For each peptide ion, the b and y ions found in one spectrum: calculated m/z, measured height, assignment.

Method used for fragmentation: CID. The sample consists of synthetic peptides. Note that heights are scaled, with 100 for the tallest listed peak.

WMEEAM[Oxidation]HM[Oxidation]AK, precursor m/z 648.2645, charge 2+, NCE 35
pico m/z 218.150, int. 13.0 "y2";
pico m/z 318.127, int. 20.0 "b2";
pico m/z 325.143, int. 0.8 "y5++";
pico m/z 360.662, int. 0.8 "y6++";
pico m/z 365.185, int. 24.3 "y3";
pico m/z 425.183, int. 1.2 "y7++";
pico m/z 447.170, int. 18.8 "b3";
pico m/z 466.175, int. 4.0 "b7++";
pico m/z 489.705, int. 27.9 "y8++";
pico m/z 502.244, int. 57.1 "y4";
pico m/z 555.225, int. 34.1 "y9++";
pico m/z 576.212, int. 27.7 "b4";
pico m/z 649.280, int. 1.2 "y5";
pico m/z 720.317, int. 30.2 "y6";
pico m/z 794.285, int. 13.1 "b6";
pico m/z 849.359, int. 51.2 "y7";
pico m/z 931.344, int. 29.0 "b7";
pico m/z 978.402, int. 100.0 "y8";
pico m/z 1078.379, int. 11.6 "b8";
pico m/z 1109.442, int. 11.8 "y9";
pico m/z 1149.416, int. 16.1 "b9"

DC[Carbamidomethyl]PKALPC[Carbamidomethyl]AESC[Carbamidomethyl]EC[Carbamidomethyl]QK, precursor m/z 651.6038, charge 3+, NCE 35
pico m/z 251.110, int. 0.1 "b4++";
pico m/z 275.171, int. 3.5 "y2";
pico m/z 276.065, int. 16.4 "b2";
pico m/z 282.626, int. 0.1 "y4++";
pico m/z 343.171, int. 0.2 "b6++";
pico m/z 362.641, int. 2.9 "y5++";
pico m/z 373.118, int. 0.3 "b3";
pico m/z 391.697, int. 6.0 "b7++";
pico m/z 406.157, int. 12.8 "y6++";
pico m/z 435.202, int. 17.2 "y3";
pico m/z 470.679, int. 9.7 "y7++";
pico m/z 471.712, int. 24.1 "b8++";
pico m/z 501.213, int. 0.4 "b4";
pico m/z 506.197, int. 12.6 "y8++";
pico m/z 507.231, int. 36.1 "b9++";
pico m/z 564.245, int. 24.4 "y4";
pico m/z 571.752, int. 87.7 "b10++";
pico m/z 572.250, int. 87.7 "b5";
pico m/z 586.212, int. 0.3 "y9++";
pico m/z 615.268, int. 47.1 "b11++";
pico m/z 634.739, int. 73.5 "y10++";
pico m/z 685.334, int. 58.8 "b6";
pico m/z 691.281, int. 2.5 "y11++";
pico m/z 695.283, int. 14.5 "b12++";
pico m/z 724.275, int. 37.1 "y5";
pico m/z 759.805, int. 29.7 "b13++";
pico m/z 782.387, int. 0.7 "b7";
pico m/z 811.307, int. 68.6 "y6";
pico m/z 839.373, int. 100.0 "y14++";
pico m/z 839.820, int. 100.0 "b14++";
pico m/z 903.849, int. 70.8 "b15++";
pico m/z 919.389, int. 0.2 "y15++";
pico m/z 940.350, int. 27.1 "y7";
pico m/z 942.417, int. 14.6 "b8";
pico m/z 1011.387, int. 16.0 "y8";
pico m/z 1013.454, int. 11.5 "b9";
pico m/z 1142.497, int. 8.0 "b10";
pico m/z 1171.418, int. 1.1 "y9";
pico m/z 1229.529, int. 1.8 "b11";
pico m/z 1268.470, int. 0.2 "y10";
pico m/z 1389.560, int. 0.1 "b12";
pico m/z 1518.602, int. 0.3 "b13"

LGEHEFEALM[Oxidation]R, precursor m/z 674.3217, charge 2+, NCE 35
pico m/z 283.632, int. 1.1 "b5++";
pico m/z 300.155, int. 2.1 "b3";
pico m/z 318.163, int. 0.4 "y5++";
pico m/z 322.154, int. 5.8 "y2";
pico m/z 357.166, int. 1.9 "b6++";
pico m/z 391.697, int. 1.8 "y6++";
pico m/z 435.238, int. 11.2 "y3";
pico m/z 437.214, int. 33.3 "b4";
pico m/z 456.218, int. 1.1 "y7++";
pico m/z 457.206, int. 1.9 "b8++";
pico m/z 506.276, int. 39.2 "y4";
pico m/z 513.748, int. 1.7 "b9++";
pico m/z 524.748, int. 100.0 "y8++";
pico m/z 566.257, int. 71.5 "b5";
pico m/z 589.269, int. 16.5 "y9++";
pico m/z 617.780, int. 45.1 "y10++";
pico m/z 635.318, int. 36.1 "y5";
pico m/z 713.325, int. 35.9 "b6";
pico m/z 782.387, int. 96.4 "y6";
pico m/z 842.368, int. 45.9 "b7";
pico m/z 911.429, int. 59.9 "y7";
pico m/z 913.405, int. 17.5 "b8";
pico m/z 1026.489, int. 14.2 "b9";
pico m/z 1048.488, int. 10.6 "y8";
pico m/z 1173.525, int. 10.7 "b10";
pico m/z 1177.531, int. 0.9 "y9";
pico m/z 1234.552, int. 0.9 "y10"

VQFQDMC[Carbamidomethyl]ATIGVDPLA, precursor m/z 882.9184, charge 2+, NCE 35
pico m/z 300.192, int. 19.7 "y3";
pico m/z 375.203, int. 1.2 "b3";
pico m/z 415.219, int. 35.2 "y4";
pico m/z 503.261, int. 2.4 "b4";
pico m/z 514.287, int. 2.1 "y5";
pico m/z 571.309, int. 62.1 "y6";
pico m/z 618.288, int. 2.0 "b5";
pico m/z 684.393, int. 23.6 "y7";
pico m/z 749.329, int. 13.1 "b6";
pico m/z 785.440, int. 19.2 "y8";
pico m/z 856.477, int. 13.0 "y9";
pico m/z 909.359, int. 7.4 "b7";
pico m/z 980.396, int. 19.1 "b8";
pico m/z 1016.508, int. 19.0 "y10";
pico m/z 1081.444, int. 20.6 "b9";
pico m/z 1147.549, int. 2.4 "y11";
pico m/z 1194.528, int. 100.0 "b10";
pico m/z 1251.550, int. 4.1 "b11";
pico m/z 1262.576, int. 3.8 "y12";
pico m/z 1350.618, int. 52.1 "b12";
pico m/z 1390.634, int. 1.9 "y13";
pico m/z 1465.645, int. 12.8 "b13";
pico m/z 1537.703, int. 0.2 "y14";
pico m/z 1562.698, int. 0.1 "b14"

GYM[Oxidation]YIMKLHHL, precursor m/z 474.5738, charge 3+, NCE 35
pico m/z 136.078, int. 3.5 "immonium Y";
pico m/z 221.092, int. 7.1 "b2";
pico m/z 260.156, int. 3.2 "y4++";
pico m/z 269.161, int. 3.1 "y2";
pico m/z 324.203, int. 3.1 "y5++";
pico m/z 368.127, int. 3.6 "b3";
pico m/z 389.723, int. 6.0 "y6++";
pico m/z 406.220, int. 2.8 "y3";
pico m/z 446.265, int. 6.1 "y7++";
pico m/z 452.209, int. 3.4 "b7++";
pico m/z 508.751, int. 0.4 "b8++";
pico m/z 519.304, int. 4.5 "y4";
pico m/z 527.797, int. 25.0 "y8++";
pico m/z 531.191, int. 0.9 "b4";
pico m/z 577.280, int. 3.3 "b9++";
pico m/z 601.315, int. 100.0 "y9++";
pico m/z 644.275, int. 2.4 "b5";
pico m/z 645.810, int. 9.6 "b10++";
pico m/z 647.399, int. 3.6 "y5";
pico m/z 682.846, int. 1.1 "y10++";
pico m/z 775.315, int. 1.6 "b6";
pico m/z 778.439, int. 1.9 "y6";
pico m/z 891.523, int. 0.5 "y7";
pico m/z 903.410, int. 0.1 "b7";
pico m/z 1016.494, int. 0.2 "b8";
pico m/z 1153.553, int. 0.2 "b9"